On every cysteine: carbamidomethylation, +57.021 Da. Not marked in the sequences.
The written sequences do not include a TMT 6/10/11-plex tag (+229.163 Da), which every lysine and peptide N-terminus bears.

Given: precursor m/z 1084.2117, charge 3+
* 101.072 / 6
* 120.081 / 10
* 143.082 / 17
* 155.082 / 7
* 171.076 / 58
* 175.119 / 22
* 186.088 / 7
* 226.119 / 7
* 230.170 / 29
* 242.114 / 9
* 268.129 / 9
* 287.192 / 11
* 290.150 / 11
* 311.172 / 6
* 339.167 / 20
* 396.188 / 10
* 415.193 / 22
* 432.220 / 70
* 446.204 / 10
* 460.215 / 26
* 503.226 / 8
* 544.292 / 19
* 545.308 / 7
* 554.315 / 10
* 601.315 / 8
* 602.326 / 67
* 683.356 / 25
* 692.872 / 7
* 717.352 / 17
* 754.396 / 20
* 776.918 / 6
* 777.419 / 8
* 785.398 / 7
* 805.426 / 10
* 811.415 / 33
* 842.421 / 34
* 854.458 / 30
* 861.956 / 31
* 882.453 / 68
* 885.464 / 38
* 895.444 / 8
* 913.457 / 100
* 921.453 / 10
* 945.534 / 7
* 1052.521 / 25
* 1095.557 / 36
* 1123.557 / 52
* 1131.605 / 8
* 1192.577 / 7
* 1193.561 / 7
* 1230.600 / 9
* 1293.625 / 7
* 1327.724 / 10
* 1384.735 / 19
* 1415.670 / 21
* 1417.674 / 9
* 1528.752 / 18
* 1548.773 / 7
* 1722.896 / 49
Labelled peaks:
175.119	y1
290.150	y2
460.215	y4
945.534	y7
1131.605	y9
1327.724	y11
1384.735	y12
692.872	y12^2
776.918	y14^2
805.426	y15^2
1722.896	y16
861.956	y16^2
287.192	b1
544.292	b3
601.315	b4
785.398	b6
842.421	b7
913.457	b8
1230.600	b11
1415.670	b13
1528.752	b14
895.444	b8-18
885.464	a8
226.119	GPA internal
242.114	GPS internal
268.129	P[Oxidation]GP internal
311.172	GPVG internal
339.167	P[Oxidation]GPA internal
396.188	P[Oxidation]GPAG internal
446.204	P[Oxidation]GFQ internal
503.226	P[Oxidation]GFQG internal
101.072	imm(Q)
120.081	imm(F)
230.170	cleaved tag
777.419	y14^2 iso1
Candidate: GEQGPSGAP[Oxidation]GFQGLP[Oxidation]GPAGPVGEAGKP[Oxidation]GDR
Match confidence: 0.70
Observed mass: 3249.613 Da

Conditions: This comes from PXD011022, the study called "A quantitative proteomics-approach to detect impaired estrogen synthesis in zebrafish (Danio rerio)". The sample analysed here came from Danio rerio. Recorded for this sample: material: testis; time: 21 days exposure. The peptides come from proteins digested with trypsin. Instrument used: Q Exactive.